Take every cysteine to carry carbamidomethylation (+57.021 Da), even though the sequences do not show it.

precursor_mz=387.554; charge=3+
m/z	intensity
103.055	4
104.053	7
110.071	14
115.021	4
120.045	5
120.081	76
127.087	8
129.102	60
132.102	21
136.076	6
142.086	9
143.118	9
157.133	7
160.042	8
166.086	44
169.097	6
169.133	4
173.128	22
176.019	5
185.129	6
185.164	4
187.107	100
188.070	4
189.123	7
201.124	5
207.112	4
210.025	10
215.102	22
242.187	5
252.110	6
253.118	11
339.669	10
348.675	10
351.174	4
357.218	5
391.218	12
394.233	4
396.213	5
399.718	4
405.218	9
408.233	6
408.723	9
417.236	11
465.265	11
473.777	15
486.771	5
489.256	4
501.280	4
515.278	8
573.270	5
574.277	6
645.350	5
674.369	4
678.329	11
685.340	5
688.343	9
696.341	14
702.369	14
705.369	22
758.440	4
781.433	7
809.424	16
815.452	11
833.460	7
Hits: {"DVIKTRMQGL": "99%"}
Modifications: none | Calculated mass: 1159.6383 Da | Share of listed intensity explained: 35% | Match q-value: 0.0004 | Protein: Tricarboxylate transport protein, mitochondrial (SLC25A1, P53007) | Position in protein: 242-251 | Species: Homo sapiens | Measured neutral mass: 1159.640 Da | Order taken from the database: D1-V2, T5-R6, M7-Q8
Fragment matches:
103.055	4	n/a
104.053	7	imm M
110.071	14	n/a
115.021	4	n/a
120.045	5	n/a
120.081	76	n/a
127.087	8	n/a
129.102	60	n/a
132.102	21	y1+
136.076	6	n/a
142.086	9	n/a
143.118	9	n/a
157.133	7	n/a
160.042	8	n/a
166.086	44	n/a
169.097	6	n/a
169.133	4	n/a
173.128	22	n/a
176.019	5	n/a
185.129	6	n/a
185.164	4	n/a
187.107	100	a2+
188.070	4	n/a
189.123	7	y2+
201.124	5	n/a
207.112	4	n/a
210.025	10	n/a
215.102	22	b2+
242.187	5	n/a
252.110	6	n/a
253.118	11	n/a
339.669	10	n/a
348.675	10	n/a
351.174	4	n/a
357.218	5	b6++
391.218	12	n/a
394.233	4	n/a
396.213	5	n/a
399.718	4	n/a
405.218	9	n/a
408.233	6	y7-H2O++
408.723	9	y7-NH3++
417.236	11	y7++
465.265	11	y8-NH3++
473.777	15	y8++
486.771	5	b8++
489.256	4	n/a
501.280	4	n/a
515.278	8	b9++
573.270	5	n/a
574.277	6	n/a
645.350	5	n/a
674.369	4	n/a
678.329	11	n/a
685.340	5	n/a
688.343	9	y6-NH3+
696.341	14	n/a
702.369	14	n/a
705.369	22	y6+
758.440	4	n/a
781.433	7	n/a
809.424	16	n/a
815.452	11	y7-H2O+
833.460	7	y7+

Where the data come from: Organism of origin: Homo sapiens. Experimental condition: material: prefrontal cortex, sarkosyl-insoluble filament extract; clinical group: FTLD-TDP type C; extract: sarkosyl-insoluble, chymotrypsin digest; fraction: 3. Proteins were proteolysed with chymotrypsin. These are HCD spectra acquired on Q Exactive Plus.